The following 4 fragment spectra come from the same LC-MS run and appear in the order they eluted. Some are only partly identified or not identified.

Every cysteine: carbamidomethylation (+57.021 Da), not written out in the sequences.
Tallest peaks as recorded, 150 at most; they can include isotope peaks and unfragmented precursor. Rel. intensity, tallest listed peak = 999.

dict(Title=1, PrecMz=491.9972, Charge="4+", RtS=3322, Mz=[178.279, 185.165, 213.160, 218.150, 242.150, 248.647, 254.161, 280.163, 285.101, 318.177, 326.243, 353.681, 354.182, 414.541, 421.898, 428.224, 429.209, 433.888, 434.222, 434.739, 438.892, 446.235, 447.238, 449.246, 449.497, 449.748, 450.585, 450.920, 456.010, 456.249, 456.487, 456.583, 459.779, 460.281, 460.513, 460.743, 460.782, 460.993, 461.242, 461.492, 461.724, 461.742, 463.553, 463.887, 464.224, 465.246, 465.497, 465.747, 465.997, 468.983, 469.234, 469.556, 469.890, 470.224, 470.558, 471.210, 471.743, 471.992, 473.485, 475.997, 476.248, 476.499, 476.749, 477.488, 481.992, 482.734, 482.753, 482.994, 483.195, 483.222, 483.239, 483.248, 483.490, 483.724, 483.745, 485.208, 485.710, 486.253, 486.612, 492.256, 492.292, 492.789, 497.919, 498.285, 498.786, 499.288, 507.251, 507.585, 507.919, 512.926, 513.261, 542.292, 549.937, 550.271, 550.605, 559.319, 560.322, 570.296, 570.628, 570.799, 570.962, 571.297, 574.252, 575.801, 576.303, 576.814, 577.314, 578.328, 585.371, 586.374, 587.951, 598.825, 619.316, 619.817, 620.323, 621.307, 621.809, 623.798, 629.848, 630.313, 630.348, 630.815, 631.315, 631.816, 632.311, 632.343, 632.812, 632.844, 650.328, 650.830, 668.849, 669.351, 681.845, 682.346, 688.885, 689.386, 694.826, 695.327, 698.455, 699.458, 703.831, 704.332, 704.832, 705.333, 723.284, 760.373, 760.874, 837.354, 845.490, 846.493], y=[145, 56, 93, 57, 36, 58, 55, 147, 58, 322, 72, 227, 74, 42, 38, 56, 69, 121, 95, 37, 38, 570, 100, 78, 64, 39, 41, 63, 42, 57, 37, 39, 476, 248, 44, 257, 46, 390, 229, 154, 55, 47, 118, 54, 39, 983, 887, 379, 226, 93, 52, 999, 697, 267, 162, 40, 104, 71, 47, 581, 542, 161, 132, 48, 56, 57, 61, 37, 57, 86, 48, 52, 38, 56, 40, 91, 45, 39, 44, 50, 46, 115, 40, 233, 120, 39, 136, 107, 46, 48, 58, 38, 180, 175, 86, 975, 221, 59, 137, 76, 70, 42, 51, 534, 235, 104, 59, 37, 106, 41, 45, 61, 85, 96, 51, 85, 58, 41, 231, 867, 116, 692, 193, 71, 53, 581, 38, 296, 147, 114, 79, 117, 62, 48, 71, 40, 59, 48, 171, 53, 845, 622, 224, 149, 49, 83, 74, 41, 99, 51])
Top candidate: none found

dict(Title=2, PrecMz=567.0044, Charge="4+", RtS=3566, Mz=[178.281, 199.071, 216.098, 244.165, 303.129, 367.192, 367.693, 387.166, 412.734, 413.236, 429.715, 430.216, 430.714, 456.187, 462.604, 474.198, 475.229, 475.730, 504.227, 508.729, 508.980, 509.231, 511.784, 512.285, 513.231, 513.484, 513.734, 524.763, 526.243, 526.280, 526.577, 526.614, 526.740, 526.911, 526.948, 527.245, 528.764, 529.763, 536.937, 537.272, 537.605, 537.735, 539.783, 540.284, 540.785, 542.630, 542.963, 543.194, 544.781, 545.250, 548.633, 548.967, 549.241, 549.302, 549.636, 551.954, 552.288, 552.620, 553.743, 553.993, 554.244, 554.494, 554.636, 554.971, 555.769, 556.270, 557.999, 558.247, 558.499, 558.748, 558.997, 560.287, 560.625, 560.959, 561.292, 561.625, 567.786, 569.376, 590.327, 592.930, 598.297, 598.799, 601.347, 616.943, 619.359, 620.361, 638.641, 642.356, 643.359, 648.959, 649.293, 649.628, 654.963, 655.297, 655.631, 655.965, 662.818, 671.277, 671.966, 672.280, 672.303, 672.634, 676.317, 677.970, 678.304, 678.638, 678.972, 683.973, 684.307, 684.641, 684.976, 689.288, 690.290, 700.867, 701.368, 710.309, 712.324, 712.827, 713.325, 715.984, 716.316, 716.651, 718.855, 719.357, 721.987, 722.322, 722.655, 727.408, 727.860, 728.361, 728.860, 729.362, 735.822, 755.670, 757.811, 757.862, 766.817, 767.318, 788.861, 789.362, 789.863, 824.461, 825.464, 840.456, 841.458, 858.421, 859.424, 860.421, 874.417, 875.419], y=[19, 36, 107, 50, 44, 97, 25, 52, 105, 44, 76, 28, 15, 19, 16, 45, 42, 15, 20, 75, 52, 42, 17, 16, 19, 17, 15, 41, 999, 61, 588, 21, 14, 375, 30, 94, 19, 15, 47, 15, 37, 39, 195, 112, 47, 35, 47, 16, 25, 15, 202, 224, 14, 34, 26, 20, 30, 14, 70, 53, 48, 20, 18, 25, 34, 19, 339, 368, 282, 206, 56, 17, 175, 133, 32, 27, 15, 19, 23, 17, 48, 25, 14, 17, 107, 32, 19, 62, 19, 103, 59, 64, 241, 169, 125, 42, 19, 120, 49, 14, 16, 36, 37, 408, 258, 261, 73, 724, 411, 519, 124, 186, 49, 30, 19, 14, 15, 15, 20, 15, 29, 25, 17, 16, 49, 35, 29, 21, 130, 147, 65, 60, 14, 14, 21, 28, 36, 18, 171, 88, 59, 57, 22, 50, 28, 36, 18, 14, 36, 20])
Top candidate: TNSPAW[Dioxidation]HDEFVTDVCNGRK
Assignment confidence: 85%
Other possibilities: none in contention
Molecular formula: C95H141N29O34S; Intensity explained: 48%; Bond coverage: 9 of 18; Order taken from the database: P4-W6, H7-D8, T12-D13, V14-K19
Assignments: y6++ = 367.192; y8++ = 475.229; y9++ = 524.763; y10++ = 598.297; y11++ = 662.818; y13++ = 788.861; y13+++ = 526.243; y16+++ = 654.963; y17+++ = 683.973; y17++++ = 513.231; y18+++ = 721.987; b2 = 216.098; b3 = 303.129; b6 = 689.288; b13++ = 766.817; b2-NH3 = 199.071; b6-H2O = 671.277; b13-H2O++ = 757.811; p+++ = 755.670; internal PAW[Dioxidation] = 387.166; internal SPAW[Dioxidation] = 474.198; y6++ M+1 = 367.693; y8++ M+1 = 475.730; y17++++ M+1 = 513.484; y17++++ M+2 = 513.734; y13+++ M+1 = 526.577; y13+++ M+2 = 526.911; y13+++ M+3 = 527.245; y10++ M+1 = 598.799; y16+++ M+1 = 655.297; y16+++ M+2 = 655.631; y16+++ M+3 = 655.965; b6-H2O M+1 = 672.280; y17+++ M+1 = 684.307; y17+++ M+2 = 684.641; y17+++ M+3 = 684.976; b6 M+1 = 690.290; y18+++ M+1 = 722.322; y18+++ M+2 = 722.655; b13++ M+1 = 767.318; y13++ M+1 = 789.362; y13++ M+2 = 789.863

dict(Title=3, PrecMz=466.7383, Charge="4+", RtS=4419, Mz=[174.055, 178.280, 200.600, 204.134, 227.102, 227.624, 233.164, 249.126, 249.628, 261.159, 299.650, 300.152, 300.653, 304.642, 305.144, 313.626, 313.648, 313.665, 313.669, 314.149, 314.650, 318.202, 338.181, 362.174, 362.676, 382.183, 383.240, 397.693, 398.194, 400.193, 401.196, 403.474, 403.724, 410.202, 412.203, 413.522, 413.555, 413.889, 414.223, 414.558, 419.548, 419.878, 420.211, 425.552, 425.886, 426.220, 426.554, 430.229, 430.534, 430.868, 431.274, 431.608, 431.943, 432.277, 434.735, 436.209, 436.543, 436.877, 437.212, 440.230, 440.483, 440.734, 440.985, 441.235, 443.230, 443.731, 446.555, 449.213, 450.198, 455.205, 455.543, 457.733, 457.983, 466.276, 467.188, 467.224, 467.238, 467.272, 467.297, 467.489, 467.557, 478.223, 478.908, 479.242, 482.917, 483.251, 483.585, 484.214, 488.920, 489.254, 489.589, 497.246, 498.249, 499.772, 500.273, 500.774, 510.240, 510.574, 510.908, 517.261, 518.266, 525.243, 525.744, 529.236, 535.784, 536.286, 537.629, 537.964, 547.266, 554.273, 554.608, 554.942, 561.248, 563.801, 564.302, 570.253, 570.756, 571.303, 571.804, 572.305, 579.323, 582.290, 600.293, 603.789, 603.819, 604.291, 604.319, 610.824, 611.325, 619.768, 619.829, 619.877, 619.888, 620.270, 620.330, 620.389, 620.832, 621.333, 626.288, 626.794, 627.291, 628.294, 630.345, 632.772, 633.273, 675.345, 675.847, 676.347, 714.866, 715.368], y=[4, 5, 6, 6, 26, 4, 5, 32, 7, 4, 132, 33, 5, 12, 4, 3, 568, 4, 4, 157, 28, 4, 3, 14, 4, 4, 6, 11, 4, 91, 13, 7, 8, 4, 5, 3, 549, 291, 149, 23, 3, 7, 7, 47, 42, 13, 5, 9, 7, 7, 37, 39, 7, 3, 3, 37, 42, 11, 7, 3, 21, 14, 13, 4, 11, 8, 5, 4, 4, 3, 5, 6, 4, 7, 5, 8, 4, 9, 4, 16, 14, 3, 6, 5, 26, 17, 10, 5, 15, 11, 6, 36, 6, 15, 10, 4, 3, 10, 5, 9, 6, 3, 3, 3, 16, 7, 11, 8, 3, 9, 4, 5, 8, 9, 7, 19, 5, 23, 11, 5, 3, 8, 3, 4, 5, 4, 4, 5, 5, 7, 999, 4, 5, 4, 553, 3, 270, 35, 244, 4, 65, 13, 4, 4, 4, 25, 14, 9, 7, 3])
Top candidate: ARGDPEPAIHW[Trp->Kynurenin]ISPEGK
Assignment confidence: 35%
Other possibilities: none in contention
Assignments: y2 = 204.134; y4 = 430.229; y5 = 517.261; y6 = 630.345; y9++ = 535.784; y10++ = 571.303; y11++ = 619.829; y11+++ = 413.555; y13+++ = 488.920; b4 = 400.193; b4++ = 200.600; b5 = 497.246; b5++ = 249.126; b6 = 626.288; b6++ = 313.648; b7++ = 362.174; b8++ = 397.693; b11+++ = 412.203; b13+++ = 478.908; b15+++ = 554.273; y11-H2O++ = 610.824; y12-H2O++ = 675.345; b4-H2O = 382.183; b6-H2O++ = 304.642; internal PE = 227.102; b5++ M+1 = 249.628; b6-H2O++ M+1 = 305.144; b6++ M+1 = 314.149; b6++ M+2 = 314.650; b7++ M+1 = 362.676; b8++ M+1 = 398.194; b4 M+1 = 401.196; y11+++ M+1 = 413.889; y11+++ M+2 = 414.223; y11+++ M+3 = 414.558; b13+++ M+1 = 479.242; y13+++ M+1 = 489.254; y13+++ M+2 = 489.589; b5 M+1 = 498.249; y5 M+1 = 518.266; y9++ M+1 = 536.286; b15+++ M+1 = 554.608; b15+++ M+2 = 554.942; y10++ M+1 = 571.804; y10++ M+2 = 572.305; y11-H2O++ M+1 = 611.325; b6 M+1 = 627.291; b6 M+2 = 628.294; y12-H2O++ M+1 = 675.847; y12-H2O++ M+2 = 676.347

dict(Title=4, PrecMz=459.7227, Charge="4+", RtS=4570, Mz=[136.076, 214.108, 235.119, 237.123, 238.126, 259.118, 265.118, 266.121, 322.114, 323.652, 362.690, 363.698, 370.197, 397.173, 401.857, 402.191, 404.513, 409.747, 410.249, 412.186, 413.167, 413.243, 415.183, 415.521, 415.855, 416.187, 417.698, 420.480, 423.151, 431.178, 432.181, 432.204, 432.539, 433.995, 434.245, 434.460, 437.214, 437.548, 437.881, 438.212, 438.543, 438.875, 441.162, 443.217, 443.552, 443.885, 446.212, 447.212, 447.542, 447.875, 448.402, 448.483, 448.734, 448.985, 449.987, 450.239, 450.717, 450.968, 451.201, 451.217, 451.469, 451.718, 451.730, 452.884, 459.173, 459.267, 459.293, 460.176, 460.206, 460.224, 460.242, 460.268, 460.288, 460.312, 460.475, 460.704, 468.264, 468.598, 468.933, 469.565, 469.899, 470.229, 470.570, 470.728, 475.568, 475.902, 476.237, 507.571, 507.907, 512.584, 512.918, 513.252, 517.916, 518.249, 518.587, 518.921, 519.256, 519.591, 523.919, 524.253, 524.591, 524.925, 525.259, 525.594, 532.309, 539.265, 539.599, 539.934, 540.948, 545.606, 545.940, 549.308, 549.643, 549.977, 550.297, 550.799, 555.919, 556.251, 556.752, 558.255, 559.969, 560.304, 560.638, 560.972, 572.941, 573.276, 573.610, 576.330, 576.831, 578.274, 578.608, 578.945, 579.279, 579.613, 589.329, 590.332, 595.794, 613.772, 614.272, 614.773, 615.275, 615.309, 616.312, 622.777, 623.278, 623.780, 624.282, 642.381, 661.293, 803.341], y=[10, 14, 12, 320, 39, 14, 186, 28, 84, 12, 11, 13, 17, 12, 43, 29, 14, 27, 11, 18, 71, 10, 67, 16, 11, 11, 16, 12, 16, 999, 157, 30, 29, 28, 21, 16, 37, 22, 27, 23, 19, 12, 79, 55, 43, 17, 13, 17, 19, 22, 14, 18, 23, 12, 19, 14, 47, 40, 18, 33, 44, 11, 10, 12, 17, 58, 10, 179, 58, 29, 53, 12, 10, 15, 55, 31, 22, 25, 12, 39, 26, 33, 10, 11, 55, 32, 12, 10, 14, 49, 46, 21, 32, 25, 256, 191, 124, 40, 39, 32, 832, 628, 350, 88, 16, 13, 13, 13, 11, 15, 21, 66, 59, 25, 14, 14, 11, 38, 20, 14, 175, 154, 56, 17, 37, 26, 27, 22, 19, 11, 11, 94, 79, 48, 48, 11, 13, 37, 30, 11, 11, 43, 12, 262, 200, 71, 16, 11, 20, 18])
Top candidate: TYFPHFDVSH[Oxidation]GSAQVK
Assignment confidence: 15%
Other possibilities: TYFPH[Oxidation]FDVSHGSAQVK (confidence 5%); TYFP[Oxidation]HFDVSHGSAQVK (confidence 5%)
Same sequence; the site is what is uncertain.
Assignments for the leading candidate: y5 = 532.309; y6 = 589.329; y11++ = 595.794; y12+++ = 443.217; y13+++ = 475.568; y14+++ = 524.591; y15+++ = 578.945; y15++++ = 434.460; b2 = 265.118; b3 = 412.186; b5++ = 323.652; y7-H2O++ = 362.690; a2 = 237.123; Imm-Y = 136.076; a2 M+1 = 238.126; b2 M+1 = 266.121; y12+++ M+1 = 443.552; y12+++ M+2 = 443.885; y13+++ M+1 = 475.902; y13+++ M+2 = 476.237; y14+++ M+1 = 524.925; y14+++ M+2 = 525.259; y14+++ M+3 = 525.594; y15+++ M+1 = 579.279; y15+++ M+2 = 579.613; y6 M+1 = 590.332

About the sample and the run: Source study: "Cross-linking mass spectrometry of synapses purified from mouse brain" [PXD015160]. Material from Mus musculus was analysed. Sample conditions: material: hippocampal synaptosomes; treatment: DSSO cross-linking. Digestion enzyme: trypsin. The fragmentation method was CID, and the measurements were made on LTQ Orbitrap.